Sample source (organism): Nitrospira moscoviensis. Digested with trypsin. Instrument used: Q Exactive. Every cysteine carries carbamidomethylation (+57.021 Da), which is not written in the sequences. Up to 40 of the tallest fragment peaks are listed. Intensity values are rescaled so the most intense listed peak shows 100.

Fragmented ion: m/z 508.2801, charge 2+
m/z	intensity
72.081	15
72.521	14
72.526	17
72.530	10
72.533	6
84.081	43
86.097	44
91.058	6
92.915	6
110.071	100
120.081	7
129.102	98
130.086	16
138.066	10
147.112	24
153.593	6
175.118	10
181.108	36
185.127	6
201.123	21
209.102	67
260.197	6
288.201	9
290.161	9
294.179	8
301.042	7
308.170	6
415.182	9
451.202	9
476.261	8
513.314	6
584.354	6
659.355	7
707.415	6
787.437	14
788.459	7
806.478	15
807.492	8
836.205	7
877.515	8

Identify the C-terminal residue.
Lysine, symbol K.

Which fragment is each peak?
y1 +K: 147.112
y2 +F: 294.179
y5 +HEV: 659.355
y6 +K: 787.437
y1-H2O: 129.102
y1-NH3: 130.086
b4-H2O: 476.261
a2: 201.123
imm. V: 72.081
imm. K-NH3: 84.081
imm. L/I: 86.097
imm. H: 110.071
imm. F: 120.081

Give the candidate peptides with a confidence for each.
DLKHEVFK - very strong